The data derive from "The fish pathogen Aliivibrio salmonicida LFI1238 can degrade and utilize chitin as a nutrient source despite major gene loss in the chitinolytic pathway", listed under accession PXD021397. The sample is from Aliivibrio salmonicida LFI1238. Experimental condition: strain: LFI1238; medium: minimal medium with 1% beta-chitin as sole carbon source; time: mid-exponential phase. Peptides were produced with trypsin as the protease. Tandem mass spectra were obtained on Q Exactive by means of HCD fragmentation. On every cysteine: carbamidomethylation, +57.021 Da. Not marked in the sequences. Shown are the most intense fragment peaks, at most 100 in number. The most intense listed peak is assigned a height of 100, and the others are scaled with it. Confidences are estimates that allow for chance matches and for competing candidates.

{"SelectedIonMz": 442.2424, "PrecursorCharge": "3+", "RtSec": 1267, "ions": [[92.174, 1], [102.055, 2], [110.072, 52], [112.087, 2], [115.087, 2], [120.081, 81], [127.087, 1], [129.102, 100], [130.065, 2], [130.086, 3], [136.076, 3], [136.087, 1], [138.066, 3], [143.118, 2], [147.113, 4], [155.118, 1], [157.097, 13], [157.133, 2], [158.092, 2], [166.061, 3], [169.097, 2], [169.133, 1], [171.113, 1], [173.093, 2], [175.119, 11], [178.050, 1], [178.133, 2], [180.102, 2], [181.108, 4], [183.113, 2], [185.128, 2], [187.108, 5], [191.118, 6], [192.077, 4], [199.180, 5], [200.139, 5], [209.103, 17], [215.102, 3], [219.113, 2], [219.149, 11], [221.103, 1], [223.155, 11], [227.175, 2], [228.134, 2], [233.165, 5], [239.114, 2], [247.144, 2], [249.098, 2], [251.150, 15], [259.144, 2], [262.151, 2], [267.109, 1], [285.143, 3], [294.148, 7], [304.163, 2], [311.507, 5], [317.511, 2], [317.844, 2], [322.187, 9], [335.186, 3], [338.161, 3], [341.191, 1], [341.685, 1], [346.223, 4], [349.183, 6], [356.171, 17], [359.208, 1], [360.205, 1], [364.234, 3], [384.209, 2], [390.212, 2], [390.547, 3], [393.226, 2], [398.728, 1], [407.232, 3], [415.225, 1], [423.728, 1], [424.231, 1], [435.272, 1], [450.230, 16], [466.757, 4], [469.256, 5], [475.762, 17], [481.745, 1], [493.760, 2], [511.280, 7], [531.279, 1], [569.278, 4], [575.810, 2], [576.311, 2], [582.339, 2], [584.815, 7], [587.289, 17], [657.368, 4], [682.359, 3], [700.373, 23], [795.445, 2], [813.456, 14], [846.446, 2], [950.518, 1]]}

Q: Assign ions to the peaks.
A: y(1) +R 175.12 | y(2) +S 262.15 | y(3) +S 349.18 | y(4) +T 450.23 | y(5) +H 587.29 | y(5)^2 294.15 | y(6) +L 700.37 | y(7) +L 813.46 | y(7)^2 407.23 | y(8) +H 950.52 | y(8)^2 475.76 | y(9)^2 +A 511.28 | y(9)^3 341.19 | y(10)^2 +F 584.82 | y(10)^3 390.21 | b(2) +GV 157.10 | b(3) +F 304.16 | y(1)-NH3 158.09 | y(5)-H2O 569.28 | y(5)-H2O^2 285.14 | y(6)-H2O 682.36 | y(6)-H2O^2 341.69 | y(7)-H2O 795.45 | y(8)-H2O^2 466.76 | a(2) 129.10 | int. AH-CO 181.11 | int. FA-CO 191.12 | int. LL-CO 199.18 | int. AH 209.10 | int. FA 219.11 | int. VF-CO 219.15 | int. HT-H2O 221.10 | int. HL-CO 223.16 | int. LL 227.18 | int. HT 239.11 | int. VF 247.14 | int. HL 251.15 | int. AHL 322.19 | int. FAH 356.17 | int. HLL 364.23 | int. AHLL 435.27 | int. FAHL 469.26 | Imm-H 110.07 | Imm-R-NH3 112.09 | Imm-F 120.08

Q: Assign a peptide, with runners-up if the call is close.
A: GVFAHLLHTSSR 99%